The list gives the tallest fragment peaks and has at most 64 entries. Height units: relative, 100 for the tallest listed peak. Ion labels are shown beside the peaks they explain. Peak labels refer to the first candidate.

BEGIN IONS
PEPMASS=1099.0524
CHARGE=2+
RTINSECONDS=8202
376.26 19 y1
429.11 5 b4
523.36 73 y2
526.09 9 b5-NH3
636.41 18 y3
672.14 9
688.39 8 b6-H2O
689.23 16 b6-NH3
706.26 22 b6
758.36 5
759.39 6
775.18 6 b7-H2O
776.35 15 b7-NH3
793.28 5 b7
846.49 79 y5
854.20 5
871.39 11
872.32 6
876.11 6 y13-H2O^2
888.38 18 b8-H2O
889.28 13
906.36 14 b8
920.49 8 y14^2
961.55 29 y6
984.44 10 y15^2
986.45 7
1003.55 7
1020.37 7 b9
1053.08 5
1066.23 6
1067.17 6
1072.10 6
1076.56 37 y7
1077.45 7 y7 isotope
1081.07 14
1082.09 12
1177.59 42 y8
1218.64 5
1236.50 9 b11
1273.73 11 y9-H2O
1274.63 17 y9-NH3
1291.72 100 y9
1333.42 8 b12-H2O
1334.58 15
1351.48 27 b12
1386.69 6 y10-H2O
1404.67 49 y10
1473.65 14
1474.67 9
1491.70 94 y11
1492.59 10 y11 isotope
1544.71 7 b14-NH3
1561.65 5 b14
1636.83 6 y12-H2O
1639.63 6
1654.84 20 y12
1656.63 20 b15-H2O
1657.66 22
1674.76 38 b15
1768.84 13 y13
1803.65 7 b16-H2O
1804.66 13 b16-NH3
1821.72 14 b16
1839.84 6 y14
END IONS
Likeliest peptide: NDQANYSLNTDDPLIFK(tmt) (near certain)
Chemical formula: C94[13C]4H150N23[15N]O33 | Error: +0.0 ppm | Matched intensity: 83%

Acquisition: The sample analysed here came from Homo sapiens. Experimental condition: run type: fraction series; strain: Jurkat; material: cells; health: T-cell acute lymphoblastic leukemia cell line; time: 4 hours; tmt channels: vehicle (DMSO) x3, ALV1 1 µM, ALV2 1 µM; fraction: 3. The protein sample was treated with trypsin for digestion. The spectra come from Orbitrap Fusion Lumos, and fragmentation was by CID. MS2 resolution: low (0.5 m/z tolerance).